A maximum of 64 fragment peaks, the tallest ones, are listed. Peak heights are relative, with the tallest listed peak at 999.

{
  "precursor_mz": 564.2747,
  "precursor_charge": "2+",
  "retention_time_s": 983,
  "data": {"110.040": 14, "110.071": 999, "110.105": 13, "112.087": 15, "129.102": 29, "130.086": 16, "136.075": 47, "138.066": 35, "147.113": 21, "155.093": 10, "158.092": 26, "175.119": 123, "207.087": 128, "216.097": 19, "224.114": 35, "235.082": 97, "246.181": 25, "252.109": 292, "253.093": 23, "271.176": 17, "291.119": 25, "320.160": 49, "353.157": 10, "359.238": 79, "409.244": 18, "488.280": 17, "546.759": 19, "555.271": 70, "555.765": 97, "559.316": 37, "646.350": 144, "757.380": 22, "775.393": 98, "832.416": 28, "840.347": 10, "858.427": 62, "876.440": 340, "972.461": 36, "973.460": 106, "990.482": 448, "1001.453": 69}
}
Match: HNTESAEALR
Posterior probability: 0.99
PTMs: none
Elemental formula: C45H74N16O18
Share of listed intensity explained: 84%
Bonds covered: 9 of 9
Matched peaks: y1 at 175.119 | y3 at 359.238 | y4 at 488.280 | y5 at 559.316 | y6 at 646.350 | y7 at 775.393 | y8 at 876.440 | y9 at 990.482 | b2 at 252.109 | b3 at 353.157 | b8 at 840.347 | y1-NH3 at 158.092 | y2-NH3 at 271.176 | y7-H2O at 757.380 | y8-H2O at 858.427 | y9-NH3 at 973.460 | b2-NH3 at 235.082 | a2 at 224.114 | p-H2O++ at 555.271 | p-NH3++ at 555.765 | NT internal at 216.097 | H immonium at 110.071 | R-NH3 immonium at 112.087

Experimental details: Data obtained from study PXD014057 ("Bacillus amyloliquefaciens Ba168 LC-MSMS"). Species of origin: Bacillus amyloliquefaciens. Experimental condition: strain: Ba168 (CGMCC 6462); material: culture supernatant proteins; medium: inorganic nitrogen medium (glucose, ammonium sulfate); time: 72 h; extract: ammonium sulfate precipitate, tryptic digest. The peptides come from proteins digested with trypsin. These spectra were measured on Q Exactive.